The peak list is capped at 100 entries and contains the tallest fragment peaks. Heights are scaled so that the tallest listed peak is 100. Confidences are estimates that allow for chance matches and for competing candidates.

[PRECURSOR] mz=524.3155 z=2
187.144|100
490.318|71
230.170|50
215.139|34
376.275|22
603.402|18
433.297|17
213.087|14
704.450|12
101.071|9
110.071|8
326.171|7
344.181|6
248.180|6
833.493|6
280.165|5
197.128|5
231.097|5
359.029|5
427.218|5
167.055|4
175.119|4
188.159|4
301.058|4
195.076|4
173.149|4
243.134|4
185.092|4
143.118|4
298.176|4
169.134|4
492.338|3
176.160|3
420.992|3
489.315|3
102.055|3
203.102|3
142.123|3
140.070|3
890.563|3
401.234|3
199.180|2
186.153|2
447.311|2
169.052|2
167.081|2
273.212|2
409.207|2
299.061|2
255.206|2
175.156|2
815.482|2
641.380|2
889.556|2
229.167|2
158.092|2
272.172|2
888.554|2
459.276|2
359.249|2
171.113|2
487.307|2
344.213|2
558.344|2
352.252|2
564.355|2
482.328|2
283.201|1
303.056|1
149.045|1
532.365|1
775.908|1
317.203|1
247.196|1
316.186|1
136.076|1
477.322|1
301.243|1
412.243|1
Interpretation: TLTELNK[+229.1629] 0.95
Modified residues: a TMT 6/10/11-plex tag on K7 | Precursor error: -1.0 ppm | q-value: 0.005 | Source protein: Synaptosomal-associated protein 23 (SNAP23, O00161) | Protein positions: 72-78 | Order not fixed by the main ion series: T1-L2
Interpreted peaks:
376.28  y1
490.32  y2
603.40  y3
833.49  y5
215.14  b2
316.19  b3
359.25  y1-NH3
815.48  y5-H2O
197.13  b2-H2O
298.18  b3-H2O
427.22  b4-H2O
187.14  a2
203.10  TE-CO internal
213.09  TE-H2O internal
231.10  TE internal
243.13  EL internal
326.17  LTE-H2O internal
344.18  LTE internal
102.06  imm. E
230.17  intact tag

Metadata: Source organism: Homo sapiens. Experimental condition: run type: fraction series; material: corneal stroma tissue (surgical lenticule); clinical group: myopia; tmt channels: low myopia (3 pools) and high myopia (3 pools); fraction: fraction 11. The protease used was trypsin. These are HCD spectra acquired on Q Exactive.